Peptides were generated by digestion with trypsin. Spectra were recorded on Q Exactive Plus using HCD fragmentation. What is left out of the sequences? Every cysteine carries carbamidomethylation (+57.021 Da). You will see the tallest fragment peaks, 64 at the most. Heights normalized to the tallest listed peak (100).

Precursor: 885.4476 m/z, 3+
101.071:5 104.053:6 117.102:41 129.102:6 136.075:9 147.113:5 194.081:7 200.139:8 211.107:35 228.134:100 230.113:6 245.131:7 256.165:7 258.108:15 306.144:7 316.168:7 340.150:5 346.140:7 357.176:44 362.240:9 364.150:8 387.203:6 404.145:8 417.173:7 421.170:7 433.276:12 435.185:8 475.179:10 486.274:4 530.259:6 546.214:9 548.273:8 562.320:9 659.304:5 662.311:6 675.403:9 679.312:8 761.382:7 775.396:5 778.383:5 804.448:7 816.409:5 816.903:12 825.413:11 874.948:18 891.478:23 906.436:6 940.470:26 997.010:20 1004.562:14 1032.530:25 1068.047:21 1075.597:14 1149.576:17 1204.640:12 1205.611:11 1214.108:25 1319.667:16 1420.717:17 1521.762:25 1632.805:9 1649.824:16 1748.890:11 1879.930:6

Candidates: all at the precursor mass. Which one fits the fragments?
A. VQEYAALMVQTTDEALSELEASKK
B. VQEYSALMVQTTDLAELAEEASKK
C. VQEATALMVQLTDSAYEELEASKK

A; VQEYAALMVQTTDEALSELEASKK.

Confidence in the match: 99%
Peak annotations: 101.071 Q immonium; 104.053 M immonium; 129.102 y1-H2O+; 136.075 Y immonium; 147.113 y1+; 200.139 a2+; 211.107 b2-NH3+; 228.134 b2+; 230.113 int. QT; 245.131 int. LM; 256.165 int. AAL; 258.108 int. QE; 306.144 int. YAA; 316.168 int. ALM; 340.150 b3-NH3+; 346.140 int. EYA-H2O; 357.176 b3+; 362.240 y3+; 364.150 int. EYA; 387.203 int. AALM; 421.170 int. QEY; 433.276 y4+; 435.185 int. EYAA; 562.320 y5+; 662.311 b6+; 675.403 y6+; 761.382 y14++; 775.396 b7+; 804.448 y7+; 816.409 y15-H2O++; 816.903 y15-NH3++; 825.413 y15++; 874.948 y16++; 891.478 y8+; 906.436 b8+; 940.470 y17++; 997.010 y18++; 1004.562 y9+; 1032.530 y19++; 1068.047 y20++; 1075.597 y10+; 1149.576 y21++; 1204.640 y11+; 1214.108 y22++; 1319.667 y12+; 1420.717 y13+; 1521.762 y14+; 1632.805 y15-NH3+; 1649.824 y15+; 1748.890 y16+; 1879.930 y17+